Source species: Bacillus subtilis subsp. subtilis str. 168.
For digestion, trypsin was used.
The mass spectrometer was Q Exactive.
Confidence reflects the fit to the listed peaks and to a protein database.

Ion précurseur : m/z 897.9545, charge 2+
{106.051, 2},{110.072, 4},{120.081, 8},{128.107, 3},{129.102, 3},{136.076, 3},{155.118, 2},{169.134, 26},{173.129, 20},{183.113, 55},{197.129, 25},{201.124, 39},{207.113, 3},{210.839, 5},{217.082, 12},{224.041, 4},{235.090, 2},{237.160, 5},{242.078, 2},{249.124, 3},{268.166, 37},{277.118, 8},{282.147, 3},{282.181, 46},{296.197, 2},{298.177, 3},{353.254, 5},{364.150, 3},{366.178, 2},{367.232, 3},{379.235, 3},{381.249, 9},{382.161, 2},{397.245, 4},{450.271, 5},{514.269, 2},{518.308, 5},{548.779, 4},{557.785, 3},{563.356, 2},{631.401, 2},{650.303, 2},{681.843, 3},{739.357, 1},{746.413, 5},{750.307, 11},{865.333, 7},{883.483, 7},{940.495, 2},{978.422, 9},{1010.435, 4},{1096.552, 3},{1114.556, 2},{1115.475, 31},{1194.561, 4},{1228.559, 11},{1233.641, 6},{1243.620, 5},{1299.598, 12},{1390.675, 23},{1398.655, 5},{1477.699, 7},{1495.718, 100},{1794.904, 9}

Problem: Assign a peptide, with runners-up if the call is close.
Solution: {"VTVPVAIHLDHGSSFES": 0.99}

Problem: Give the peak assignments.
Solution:
  106.051 y1 +S
  235.090 y2 +E
  382.161 y3 +F
  750.307 y7
  865.333 y8 +D
  978.422 y9 +L
  1115.475 y10 +H
  1228.559 y11 +I
  1299.598 y12 +A
  650.303 y12^2
  1398.655 y13 +V
  1495.718 y14 +P
  201.124 b2 +VT
  397.245 b4 +VP
  217.082 y2-H2O
  364.150 y3-H2O
  1477.699 y14-H2O
  739.357 y14-H2O^2
  183.113 b2-H2O
  282.181 b3-H2O
  379.235 b4-H2O
  173.129 a2
  1794.904 prec
  169.134 internal-VP-CO
  197.129 internal-VP
  249.124 internal-FE-CO
  268.166 internal-PVA
  277.118 internal-FE
  296.197 internal-VPV
  298.177 internal-TVP
  366.178 internal-HLD
  367.232 internal-VPVA
  381.249 internal-PVAI
  518.308 internal-PVAIH
  110.072 Imm-H
  120.081 Imm-F

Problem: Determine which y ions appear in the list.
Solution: y1, y2, y3, y7, y8, y9, y10, y11, y12, y13 and y14.

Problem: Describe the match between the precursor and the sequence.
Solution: Taking 897.9547 as the calculated m/z, the error equals -0.2 ppm.

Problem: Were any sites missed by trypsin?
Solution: No site was missed.